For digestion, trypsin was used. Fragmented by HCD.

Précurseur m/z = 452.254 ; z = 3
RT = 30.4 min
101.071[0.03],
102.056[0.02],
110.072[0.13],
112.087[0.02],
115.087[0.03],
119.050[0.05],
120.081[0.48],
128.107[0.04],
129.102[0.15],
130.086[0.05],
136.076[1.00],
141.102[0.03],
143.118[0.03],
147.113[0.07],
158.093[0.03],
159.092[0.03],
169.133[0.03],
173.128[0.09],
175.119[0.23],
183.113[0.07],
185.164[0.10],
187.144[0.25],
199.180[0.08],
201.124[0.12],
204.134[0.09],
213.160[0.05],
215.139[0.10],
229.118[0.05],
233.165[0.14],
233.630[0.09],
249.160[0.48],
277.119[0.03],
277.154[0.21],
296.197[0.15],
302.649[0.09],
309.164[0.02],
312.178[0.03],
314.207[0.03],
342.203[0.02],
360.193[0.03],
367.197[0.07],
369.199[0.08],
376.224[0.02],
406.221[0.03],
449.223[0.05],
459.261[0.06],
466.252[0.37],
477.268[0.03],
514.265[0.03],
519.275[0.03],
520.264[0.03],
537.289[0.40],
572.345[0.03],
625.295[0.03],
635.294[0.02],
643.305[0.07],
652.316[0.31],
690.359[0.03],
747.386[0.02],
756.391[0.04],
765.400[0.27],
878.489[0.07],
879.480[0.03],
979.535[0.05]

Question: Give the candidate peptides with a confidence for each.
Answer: {"YLVTIIDAPGHR": "confident"}

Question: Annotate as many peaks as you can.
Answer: 136.076 -> Imm-Y; 249.160 -> a2; 537.289 -> y5; 466.252 -> y4; 652.316 -> y6; 765.400 -> y7; 187.144 -> TI-CO internal; 175.119 -> y1; 277.154 -> b2; 296.197 -> LVT-H2O internal; 110.072 -> Imm-H; 201.124 -> VT internal; 215.139 -> TI internal; 185.164 -> LV-CO internal; 233.630 -> y4²⁺; 173.128 -> VT-CO internal; 369.199 -> y3; 878.489 -> y8; 183.113 -> VT-H2O internal; 459.261 -> b4-H2O; 979.535 -> y9; 449.223 -> y4-NH3; 229.118 -> ID internal; 213.160 -> LV internal; 477.268 -> b4; 158.093 -> y1-NH3; 314.207 -> LVT internal; 572.345 -> b5-H2O; 312.178 -> y2; 520.264 -> y5-NH3; 635.294 -> y6-NH3; 747.386 -> y7-H2O; 342.203 -> IID internal; 376.224 -> b3; 112.087 -> Imm-R-NH3

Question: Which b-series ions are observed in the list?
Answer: b2, b3 and b4.

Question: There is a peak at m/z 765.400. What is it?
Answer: Assignment for m/z 765.400: y7, i.e. the last 7 residues (IDAPGHR), charge 1+.

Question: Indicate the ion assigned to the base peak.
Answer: The signal at m/z 136.076 corresponds to Imm-Y, namely the immonium ion of tyrosine.